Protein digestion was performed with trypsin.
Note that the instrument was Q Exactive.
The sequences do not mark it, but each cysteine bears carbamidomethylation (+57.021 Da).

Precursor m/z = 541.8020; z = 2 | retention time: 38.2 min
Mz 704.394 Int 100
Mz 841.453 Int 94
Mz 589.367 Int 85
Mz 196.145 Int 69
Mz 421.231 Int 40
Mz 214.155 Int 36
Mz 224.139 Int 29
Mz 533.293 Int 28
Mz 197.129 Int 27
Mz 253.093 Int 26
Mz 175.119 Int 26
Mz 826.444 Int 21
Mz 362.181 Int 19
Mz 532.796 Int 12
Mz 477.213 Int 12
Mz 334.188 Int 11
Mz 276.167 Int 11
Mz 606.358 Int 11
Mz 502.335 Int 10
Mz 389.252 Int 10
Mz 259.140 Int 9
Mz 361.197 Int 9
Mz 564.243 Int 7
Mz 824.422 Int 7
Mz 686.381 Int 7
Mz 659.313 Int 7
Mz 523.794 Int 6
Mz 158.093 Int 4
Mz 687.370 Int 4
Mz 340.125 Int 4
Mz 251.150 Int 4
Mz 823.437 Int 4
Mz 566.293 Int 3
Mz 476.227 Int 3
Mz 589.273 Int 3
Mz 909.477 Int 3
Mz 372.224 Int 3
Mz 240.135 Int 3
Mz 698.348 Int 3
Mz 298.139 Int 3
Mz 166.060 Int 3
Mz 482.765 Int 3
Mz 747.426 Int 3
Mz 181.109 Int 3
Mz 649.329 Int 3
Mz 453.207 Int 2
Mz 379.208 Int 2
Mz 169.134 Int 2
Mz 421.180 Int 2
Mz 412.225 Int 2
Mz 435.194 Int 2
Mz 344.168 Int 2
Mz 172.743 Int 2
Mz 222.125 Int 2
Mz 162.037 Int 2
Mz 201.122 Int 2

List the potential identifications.
QIHDSLITR
Estimated confidence: 0.99

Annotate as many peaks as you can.
y1-NH3+ (158.093) | y1+ (175.119) | internal SL (201.122) | a2+ (214.155) | b2-H2O+ (224.139) | internal IH (251.150) | internal HD (253.093) | y2-NH3+ (259.140) | y2+ (276.167) | internal HDS (340.125) | b3-H2O+ (361.197) | b3-NH3+ (362.181) | y3-NH3+ (372.224) | b3+ (379.208) | y3+ (389.252) | y7-H2O++ (412.225) | y7++ (421.231) | internal IHDS (453.207) | b4-H2O+ (476.227) | b4-NH3+ (477.213) | y4+ (502.335) | precursor-H2O++ (532.796) | precursor-NH3++ (533.293) | b5-NH3+ (564.243) | y5+ (589.367) | y6-H2O+ (686.381) | y6-NH3+ (687.370) | y6+ (704.394) | y7-H2O+ (823.437) | y7-NH3+ (824.422) | y7+ (841.453)

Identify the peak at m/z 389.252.
m/z 389.252 is identified as y3+, representing the last 3 residues (ITR), charge 1+.

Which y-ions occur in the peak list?
y1, y2, y3, y4, y5, y6 and y7.